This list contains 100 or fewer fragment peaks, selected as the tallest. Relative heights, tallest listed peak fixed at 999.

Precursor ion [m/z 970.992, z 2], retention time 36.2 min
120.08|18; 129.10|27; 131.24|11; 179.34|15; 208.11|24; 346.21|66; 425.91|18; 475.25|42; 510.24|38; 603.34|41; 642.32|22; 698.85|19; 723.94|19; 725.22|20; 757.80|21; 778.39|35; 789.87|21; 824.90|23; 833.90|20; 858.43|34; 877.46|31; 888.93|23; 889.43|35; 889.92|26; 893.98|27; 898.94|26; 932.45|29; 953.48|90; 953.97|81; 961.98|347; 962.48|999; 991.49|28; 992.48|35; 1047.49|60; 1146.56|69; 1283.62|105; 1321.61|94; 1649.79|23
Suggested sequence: QPAFTIHVDEAEKEAQK [near certain]
Formula: C85H133N23O29 | Calculated monoisotopic mass: 1939.9640 Da | Cleavages seen: 9 of 16 | From protein: Cyclin-A2 (CCNA2, P20248) | Location: 96-112 | Neutral mass: 1939.969 Da
What each peak is:
346.21  y3 +AQK
475.25  y4 +E
603.34  y5 +K
1047.49  y9
1146.56  y10 +V
1283.62  y11 +H
642.32  y11 2+
698.85  y12 2+ +I
858.43  y15 2+ +AFT
833.90  b15 2+
129.10  y1-H2O
208.11  b2-H2O
778.39  b7-NH3
877.46  b8-NH3
991.49  b9-H2O
992.48  b9-NH3
1321.61  b12-NH3
789.87  b14-NH3 2+
824.90  b15-H2O 2+
888.93  b16-H2O 2+
961.98  precursor-H2O 2+
962.48  precursor-NH3 2+
120.08  F immonium
889.43  b16-H2O 2+ 13C

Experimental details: The sample is from Homo sapiens. The digest was prepared with trypsin. Fragmentation = HCD.